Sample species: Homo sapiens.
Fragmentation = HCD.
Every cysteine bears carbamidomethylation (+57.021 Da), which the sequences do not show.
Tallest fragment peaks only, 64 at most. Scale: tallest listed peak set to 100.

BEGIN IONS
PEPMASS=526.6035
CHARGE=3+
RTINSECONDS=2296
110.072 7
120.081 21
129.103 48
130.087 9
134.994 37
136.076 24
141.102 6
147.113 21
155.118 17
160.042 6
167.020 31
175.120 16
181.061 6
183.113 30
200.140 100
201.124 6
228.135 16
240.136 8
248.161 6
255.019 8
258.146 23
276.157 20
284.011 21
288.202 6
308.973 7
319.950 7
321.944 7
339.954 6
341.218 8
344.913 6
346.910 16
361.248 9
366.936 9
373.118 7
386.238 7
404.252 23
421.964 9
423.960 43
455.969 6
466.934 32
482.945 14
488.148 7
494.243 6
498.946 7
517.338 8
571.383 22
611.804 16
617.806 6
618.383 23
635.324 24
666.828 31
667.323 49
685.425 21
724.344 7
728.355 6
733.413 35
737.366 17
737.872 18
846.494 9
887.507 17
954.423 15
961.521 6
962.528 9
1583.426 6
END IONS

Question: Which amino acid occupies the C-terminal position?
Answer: K = lysine.

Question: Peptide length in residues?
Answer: Residues: 13.

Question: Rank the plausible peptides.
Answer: {"NLQNM(+15.99)DLDTIKEK": 0.99}

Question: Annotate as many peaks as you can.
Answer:
y_1 +K 147.113
y_2 +E 276.157
y_3 +K 404.252
y_4 +I 517.338
y_5 +T 618.383
y_6 +D 733.413
y_7 +L 846.494
y_8 +D 961.521
y_10^2 +NM(+15.99) 611.804
b_2 +NL 228.135
y_1-H2O 129.103
y_1-NH3 130.087
y_2-H2O 258.146
y_3-H2O 386.238
y_11-H2O^2 666.828
y_11-NH3^2 667.323
a_2 200.140